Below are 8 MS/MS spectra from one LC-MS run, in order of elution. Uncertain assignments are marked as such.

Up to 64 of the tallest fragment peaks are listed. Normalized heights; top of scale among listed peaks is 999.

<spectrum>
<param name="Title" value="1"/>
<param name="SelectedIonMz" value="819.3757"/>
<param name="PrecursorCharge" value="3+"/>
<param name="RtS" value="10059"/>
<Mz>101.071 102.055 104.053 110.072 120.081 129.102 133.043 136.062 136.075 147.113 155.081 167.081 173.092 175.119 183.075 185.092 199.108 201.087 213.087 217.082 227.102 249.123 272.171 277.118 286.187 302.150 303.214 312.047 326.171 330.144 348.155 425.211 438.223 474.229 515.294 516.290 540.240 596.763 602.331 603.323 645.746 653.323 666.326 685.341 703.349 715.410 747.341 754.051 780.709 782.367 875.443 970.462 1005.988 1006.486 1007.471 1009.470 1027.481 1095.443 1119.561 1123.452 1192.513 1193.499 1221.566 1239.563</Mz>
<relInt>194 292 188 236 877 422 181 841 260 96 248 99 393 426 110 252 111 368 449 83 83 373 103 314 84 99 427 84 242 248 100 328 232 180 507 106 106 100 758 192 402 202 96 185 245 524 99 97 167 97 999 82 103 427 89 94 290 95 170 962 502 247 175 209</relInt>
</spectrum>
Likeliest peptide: EAFAQRPSS(ph)APDLMC(cam)LSPDRK [0.55] / EAFAQRPS(ph)SAPDLMC(cam)LSPDRK [0.40]
The doubt is over which residue is modified.
Ion assignments under the best match:
ion	m/z
imm. Q	101.071
a1	102.055
imm. M	104.053
imm. F	120.081
y1-H2O	129.102
imm. C(cam)	133.043
y1	147.113
int(PS-H2O)	167.081
a2	173.092
b2-H2O	183.075
int(PS)	185.092
b2	201.087
int(PD)	213.087
y2-NH3	286.187
y2	303.214
int(PDL)	326.171
b3-H2O	330.144
b3	348.155
y7^2	438.223
y4	515.294
y5	602.331
y11^2	666.326
b6-H2O	685.341
b6	703.349
y6	715.410
y7	875.443
y18-H3PO4^2	1005.988
y8	1006.486
y9	1119.561
b12-H3PO4	1239.563

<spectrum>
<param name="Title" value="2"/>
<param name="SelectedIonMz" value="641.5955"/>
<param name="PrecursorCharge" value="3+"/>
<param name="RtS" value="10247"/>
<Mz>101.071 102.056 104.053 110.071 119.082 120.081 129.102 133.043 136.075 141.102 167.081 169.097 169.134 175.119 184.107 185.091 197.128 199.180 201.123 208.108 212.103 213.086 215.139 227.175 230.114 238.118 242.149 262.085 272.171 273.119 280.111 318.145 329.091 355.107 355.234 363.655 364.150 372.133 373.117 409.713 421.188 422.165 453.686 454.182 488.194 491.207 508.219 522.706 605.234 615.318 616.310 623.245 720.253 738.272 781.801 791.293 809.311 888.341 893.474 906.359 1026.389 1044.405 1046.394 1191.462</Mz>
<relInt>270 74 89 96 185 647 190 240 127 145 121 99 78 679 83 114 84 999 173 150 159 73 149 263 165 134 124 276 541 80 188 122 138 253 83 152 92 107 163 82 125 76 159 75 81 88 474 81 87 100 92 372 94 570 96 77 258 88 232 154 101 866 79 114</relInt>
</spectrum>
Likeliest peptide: LLQTC(cam)FSS(ph)PADDSMDR [0.90] / LLQTC(cam)FS(ph)SPADDSMDR [0.05]
The doubt is over which residue is modified.
Ion assignments under the best match:
ion	m/z
imm. Q	101.071
imm. M	104.053
imm. F	120.081
imm. C(cam)	133.043
int(PA-CO)	141.102
int(PA)	169.097
y1	175.119
a2	199.180
int(QT-H2O)	212.103
b2	227.175
int(QT)	230.114
int(LQ)	242.149
int(TC(cam))	262.085
y2-NH3	273.119
b3	355.234
y3	421.188
y8^2	453.686
y9-H3PO4^2	488.194
y4	508.219
y5-H2O	605.234
b5	616.310
y5	623.245
y6	738.272
y7-H2O	791.293
y7	809.311
y8	906.359

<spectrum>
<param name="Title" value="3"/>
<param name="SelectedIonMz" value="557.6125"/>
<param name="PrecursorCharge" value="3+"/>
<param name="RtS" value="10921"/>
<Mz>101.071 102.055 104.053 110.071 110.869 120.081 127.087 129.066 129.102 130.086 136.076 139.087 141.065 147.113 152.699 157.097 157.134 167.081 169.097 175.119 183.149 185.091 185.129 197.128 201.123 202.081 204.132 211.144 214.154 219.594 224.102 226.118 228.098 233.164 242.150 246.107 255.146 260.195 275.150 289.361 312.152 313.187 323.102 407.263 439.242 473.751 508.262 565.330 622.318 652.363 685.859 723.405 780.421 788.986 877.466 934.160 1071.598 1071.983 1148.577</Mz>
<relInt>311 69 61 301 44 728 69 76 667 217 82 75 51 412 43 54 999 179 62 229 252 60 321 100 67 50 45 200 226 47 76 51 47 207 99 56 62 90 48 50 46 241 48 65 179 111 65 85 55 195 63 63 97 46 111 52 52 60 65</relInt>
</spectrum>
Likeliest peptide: ALQLSNS(ph)PGASSAFLK [0.95]
Ion assignments:
ion	m/z
imm. Q	101.071
imm. F	120.081
int(GA)	129.066
y1-H2O	129.102
y1-NH3	130.086
y1	147.113
a2	157.134
b2	185.129
int(LS)	201.123
int(SN)	202.081
y3^2	204.132
int(LQ-CO)	214.154
int(PGA)	226.118
int(ASS-H2O)	228.098
int(LQ)	242.150
int(ASS)	246.107
y2	260.195
b3	313.187
y3	407.263
y9^2	439.242
y10-H3PO4^2	473.751
y5	565.330
y6	652.363
y7	723.405
y8	780.421
y9	877.466

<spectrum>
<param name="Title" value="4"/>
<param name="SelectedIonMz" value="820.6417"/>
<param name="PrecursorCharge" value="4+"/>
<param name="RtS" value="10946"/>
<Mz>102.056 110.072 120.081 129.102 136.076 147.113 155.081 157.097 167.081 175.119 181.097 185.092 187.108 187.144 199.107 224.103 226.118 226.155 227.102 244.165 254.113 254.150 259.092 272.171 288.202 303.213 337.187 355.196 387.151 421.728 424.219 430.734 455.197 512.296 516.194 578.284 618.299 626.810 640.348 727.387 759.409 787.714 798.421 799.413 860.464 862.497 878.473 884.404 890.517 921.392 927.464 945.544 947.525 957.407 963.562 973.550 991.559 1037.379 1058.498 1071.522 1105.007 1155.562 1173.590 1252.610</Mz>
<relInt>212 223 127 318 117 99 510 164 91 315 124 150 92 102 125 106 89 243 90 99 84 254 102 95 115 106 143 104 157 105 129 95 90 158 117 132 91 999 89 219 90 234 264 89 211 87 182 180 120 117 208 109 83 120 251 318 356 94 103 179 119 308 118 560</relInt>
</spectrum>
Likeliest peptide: TPPRDLPTIPGVTS(ph)PSSDEPPMEASQSHLR [0.70] / TPPRDLPTIPGVT(ph)SPSSDEPPMEASQSHLR [0.10] / T(ph)PPRDLPTIPGVTSPSSDEPPMEASQSHLR [0.05] / other [0.15]
The doubt is over which residue is modified.
Ion assignments under the best match:
ion	m/z
imm. E	102.056
imm. H	110.072
int(GV-CO)	129.102
int(PG)	155.081
int(GV)	157.097
int(PS-H2O)	167.081
y1	175.119
b2-H2O	181.097
int(PS)	185.092
b2	199.107
int(EP)	227.102
int(PGV)	254.150
y2	288.202
y6-H2O^2	355.196
int(PSSD)	387.151
b8-H2O^2	430.734
int(EPPM)	455.197
y4	512.296
int(PSSDE)	516.194
y10^2	578.284
y11-NH3^2	618.299
y11^2	626.810
y5	640.348
y6	727.387
b7-H2O	759.409
y7	798.421
b8-H2O	860.464
b8	878.473
y16^2	884.404
y8	927.464
a9	963.562
b9-H2O	973.550
b9	991.559
y9	1058.498
y10	1155.562
y11	1252.610

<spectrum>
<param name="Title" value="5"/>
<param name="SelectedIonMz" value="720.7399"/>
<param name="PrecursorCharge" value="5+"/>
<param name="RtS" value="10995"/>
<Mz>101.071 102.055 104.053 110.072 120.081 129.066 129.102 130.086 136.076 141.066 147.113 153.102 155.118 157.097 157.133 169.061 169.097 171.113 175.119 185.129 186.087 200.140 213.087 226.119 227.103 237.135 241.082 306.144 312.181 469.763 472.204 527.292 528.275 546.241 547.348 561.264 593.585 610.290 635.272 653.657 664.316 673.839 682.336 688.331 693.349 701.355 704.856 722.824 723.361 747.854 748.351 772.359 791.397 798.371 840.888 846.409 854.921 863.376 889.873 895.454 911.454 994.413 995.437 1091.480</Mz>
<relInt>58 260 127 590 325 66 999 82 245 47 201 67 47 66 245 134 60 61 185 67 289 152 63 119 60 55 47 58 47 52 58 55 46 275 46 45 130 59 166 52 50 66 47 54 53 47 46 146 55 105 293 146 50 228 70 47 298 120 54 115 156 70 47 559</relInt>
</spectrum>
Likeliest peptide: GQES(ph)PLKKS(ph)PSAGDVHILTGFAKPMDIYC(cam)HR [0.70] / GQES(ph)PLKKSPS(ph)AGDVHILTGFAKPMDIYC(cam)HR [0.15] / GQESPLKKS(ph)PS(ph)AGDVHILTGFAKPMDIYC(cam)HR [0.10]
The doubt is over which residue is modified.
Ion assignments under the best match:
ion	m/z
imm. Q	101.071
imm. E	102.055
imm. M	104.053
imm. H	110.072
imm. F	120.081
int(AG)	129.066
imm. Y	136.076
b2-NH3	169.061
y1	175.119
b2	186.087
int(AK)	200.140
int(VH)	237.135
int(TGF)	306.144
y2	312.181
y3	472.204
y8^2	546.241
b16^3	593.585
y9^2	610.290
y4	635.272
y16^3	653.657
b14-H3PO4^2	722.824
y12^2	747.854
y5	748.351
b15-H3PO4^2	772.359
y13^2	798.371
b16-H3PO4^2	840.888
y14-NH3^2	846.409
y14^2	854.921
y6	863.376
b16^2	889.873
y15^2	911.454
y7	994.413
y8	1091.480

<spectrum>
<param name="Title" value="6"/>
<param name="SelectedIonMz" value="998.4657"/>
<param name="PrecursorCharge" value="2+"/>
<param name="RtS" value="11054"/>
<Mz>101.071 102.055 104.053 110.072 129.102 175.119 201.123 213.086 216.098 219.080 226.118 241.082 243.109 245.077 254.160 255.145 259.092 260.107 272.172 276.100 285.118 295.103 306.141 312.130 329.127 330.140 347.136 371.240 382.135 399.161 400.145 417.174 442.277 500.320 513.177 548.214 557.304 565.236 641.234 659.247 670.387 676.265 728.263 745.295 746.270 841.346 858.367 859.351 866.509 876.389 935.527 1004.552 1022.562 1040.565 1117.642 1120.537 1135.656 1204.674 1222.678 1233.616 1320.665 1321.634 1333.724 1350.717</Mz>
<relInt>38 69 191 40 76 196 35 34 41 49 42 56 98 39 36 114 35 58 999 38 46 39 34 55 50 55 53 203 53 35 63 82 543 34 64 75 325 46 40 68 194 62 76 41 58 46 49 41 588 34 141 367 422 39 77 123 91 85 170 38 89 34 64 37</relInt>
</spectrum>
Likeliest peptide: AGMSSNQSISS(ph)PVLDAVPR [0.99]
Ion assignments:
ion	m/z
a2	101.071
imm. M	104.053
y1	175.119
int(SI)	201.123
int(QS)	216.098
int(MS)	219.080
int(NQ)	243.109
y2-H2O	254.160
y2-NH3	255.145
b3	260.107
y2	272.172
int(GMS)	276.100
int(SNQ-H2O)	312.130
b4-H2O	329.127
int(SNQ)	330.140
b4	347.136
y3	371.240
int(SSNQ)	417.174
y4	442.277
b6	548.214
y5	557.304
b7-NH3	659.247
y6	670.387
b7	676.265
b8-H2O	745.295
b8-NH3	746.270
b9-NH3	859.351
y8	866.509
b9	876.389
y9-H3PO4	935.527
y10-H3PO4	1022.562
y10	1120.537
y11-H3PO4	1135.656
y12-H3PO4	1222.678
y11	1233.616
y12	1320.665

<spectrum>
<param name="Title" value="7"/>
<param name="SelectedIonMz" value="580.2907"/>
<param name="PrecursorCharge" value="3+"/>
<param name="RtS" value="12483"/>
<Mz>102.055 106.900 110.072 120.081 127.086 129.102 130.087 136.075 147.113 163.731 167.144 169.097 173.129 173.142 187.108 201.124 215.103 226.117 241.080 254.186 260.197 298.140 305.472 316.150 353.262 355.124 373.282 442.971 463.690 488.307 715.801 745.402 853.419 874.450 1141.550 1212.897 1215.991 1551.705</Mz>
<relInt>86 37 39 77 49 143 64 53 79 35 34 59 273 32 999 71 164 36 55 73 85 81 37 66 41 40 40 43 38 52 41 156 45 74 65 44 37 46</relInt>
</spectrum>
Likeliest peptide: DVTVLS(ph)VAEEQDLLK [0.98]
Ion assignments:
ion	m/z
imm. E	102.055
y1-H2O	129.102
y1-NH3	130.087
y1	147.113
int(VT-CO)	173.129
a2	187.108
int(VT)	201.124
b2	215.103
y2	260.197
b3-H2O	298.140
b3	316.150
y3	373.282
y4	488.307
y6	745.402
y7	874.450

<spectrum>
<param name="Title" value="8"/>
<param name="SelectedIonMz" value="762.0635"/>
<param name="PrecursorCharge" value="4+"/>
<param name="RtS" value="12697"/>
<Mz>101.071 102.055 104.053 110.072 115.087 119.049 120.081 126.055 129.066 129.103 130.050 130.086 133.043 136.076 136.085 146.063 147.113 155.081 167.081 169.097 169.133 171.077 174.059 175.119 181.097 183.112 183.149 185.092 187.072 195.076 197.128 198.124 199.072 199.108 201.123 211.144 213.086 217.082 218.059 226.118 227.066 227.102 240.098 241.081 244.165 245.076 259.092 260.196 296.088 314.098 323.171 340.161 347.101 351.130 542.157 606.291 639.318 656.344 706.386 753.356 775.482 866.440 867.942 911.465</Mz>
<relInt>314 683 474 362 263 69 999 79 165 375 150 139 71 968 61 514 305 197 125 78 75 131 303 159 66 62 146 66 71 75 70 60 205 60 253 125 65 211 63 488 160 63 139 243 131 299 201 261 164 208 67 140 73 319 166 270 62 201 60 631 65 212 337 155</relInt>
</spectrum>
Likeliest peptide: (ac)-MEDS(ph)M(ox)DMDMSPLRPQNYLFGC(cam)ELK [0.30] / (ac)-MEDS(ph)MDMDM(ox)SPLRPQNYLFGC(cam)ELK [0.25] / (ac)-MEDS(ph)MDM(ox)DMSPLRPQNYLFGC(cam)ELK [0.25] / (ac)-MEDSM(ox)DMDMS(ph)PLRPQNYLFGC(cam)ELK [0.05] / other [0.15]
The doubt is over which residue is modified.
Ion assignments under the best match:
ion	m/z
imm. Q	101.071
imm. E	102.055
imm. M	104.053
imm. F	120.081
y1-H2O	129.103
y1-NH3	130.086
imm. C(cam)	133.043
imm. Y	136.076
a1	146.063
y1	147.113
int(SP-H2O)	167.081
b1	174.059
int(PL-CO)	183.149
int(SP)	185.092
int(PQ-CO)	198.124
int(PL)	211.144
int(ED-CO)	217.082
int(GC(cam))	218.059
int(PQ)	226.118
int(ED-H2O)	227.066
int(ED)	245.076
y2	260.196
int(PQN)	340.161
int(GC(cam)E)	347.101
y5	606.291
y6	753.356
y7	866.440
y14^2	867.942
y15^2	911.465

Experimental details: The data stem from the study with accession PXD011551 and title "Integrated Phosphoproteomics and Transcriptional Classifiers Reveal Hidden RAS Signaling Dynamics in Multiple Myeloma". The origin of the sample is Homo sapiens. Sample details: health: multiple myeloma; strain: AMO-1; extract: phosphopeptide enrichment (Fe3+-IMAC). The protease here was trypsin. Fragmentation by HCD; spectra measured on Q Exactive Plus.